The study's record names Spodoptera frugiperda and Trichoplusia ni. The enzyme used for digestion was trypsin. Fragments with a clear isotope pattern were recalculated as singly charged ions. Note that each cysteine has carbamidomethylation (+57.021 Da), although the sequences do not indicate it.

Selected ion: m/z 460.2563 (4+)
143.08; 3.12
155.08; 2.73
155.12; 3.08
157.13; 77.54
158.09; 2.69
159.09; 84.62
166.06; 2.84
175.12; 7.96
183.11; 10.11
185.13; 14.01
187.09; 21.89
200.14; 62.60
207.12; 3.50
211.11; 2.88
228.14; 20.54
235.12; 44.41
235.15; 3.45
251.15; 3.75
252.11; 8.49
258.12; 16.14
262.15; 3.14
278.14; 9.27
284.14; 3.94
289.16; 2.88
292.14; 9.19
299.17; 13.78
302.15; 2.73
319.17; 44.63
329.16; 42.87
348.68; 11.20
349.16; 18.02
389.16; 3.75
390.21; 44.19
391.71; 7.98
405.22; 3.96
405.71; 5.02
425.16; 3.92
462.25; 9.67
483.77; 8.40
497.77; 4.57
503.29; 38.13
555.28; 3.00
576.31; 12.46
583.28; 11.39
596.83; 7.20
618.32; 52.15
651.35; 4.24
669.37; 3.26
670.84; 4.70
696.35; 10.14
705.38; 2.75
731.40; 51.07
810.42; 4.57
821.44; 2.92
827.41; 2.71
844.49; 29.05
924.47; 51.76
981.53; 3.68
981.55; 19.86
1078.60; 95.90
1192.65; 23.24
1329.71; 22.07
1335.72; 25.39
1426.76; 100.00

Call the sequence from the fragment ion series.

With a charge of 4+, the precursor at m/z 460.2563 amounts to 1836.996 Da as a neutral molecule.

y fragments, read from the C-terminus, starting with one water and one proton (19.018):
y1 175.12: +156.10 = R
y2 262.15: +87.03 = S
y3 319.17: +57.02 = G
y4 390.21: +71.04 = A
y5 503.29: +113.08 = L/I
y6 618.32: +115.03 = D
y7 731.40: +113.08 = L/I
y8 844.49: +113.09 = L/I
y9 981.55: +137.06 = H
y10 1078.60: +97.05 = P
y11 1192.65: +114.05 = N
y12 1329.71: +137.06 = H
y13 1426.76: +97.05 = P
MH+ minus the last y ion: 411.24 = an unresolved gap

b ions in order from the N-terminus, measured from a proton (1.007):
b2 185.13: +184.12 = perhaps A + L/I (order unknown)
b3 299.17: +114.04 = N
b ion 1335.72: +1036.55 = an unresolved gap

Given the precursor mass, the b ion at 299.17 and the y ion at 1426.76 break bonds that are 113.08 apart: L/I

Partial sequence: {184.12}NLPHNPHLLDLAGSR. L stands for leucine or isoleucine, which have the same mass.

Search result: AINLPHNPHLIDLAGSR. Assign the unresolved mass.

184.12: AI, 184.121 by calculation
Total: 1836.996 Da calculated, 1836.996 Da from the precursor.

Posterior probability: 99%
Assigned peaks: 157.13 -> a2, 158.09 -> y1-NH3, 175.12 -> y1, 185.13 -> b2, 200.14 -> internal IN-CO, 207.12 -> internal PH-CO, 228.14 -> internal IN, 235.12 -> internal PH, 251.15 -> internal HL, 252.11 -> internal HN, 262.15 -> y2, 299.17 -> b3, 302.15 -> y3-NH3, 319.17 -> y3, 390.21 -> y4, 462.25 -> internal NLPH, 497.77 -> b9++, 503.29 -> y5, 583.28 -> internal PHNPH, 596.83 -> y11++, 618.32 -> y6, 696.35 -> internal PHNPHL, 705.38 -> y13-NH3++, 731.40 -> y7, 844.49 -> y8, 981.55 -> y9, 1078.60 -> y10, 1192.65 -> y11, 1329.71 -> y12, 1335.72 -> b12, 1426.76 -> y13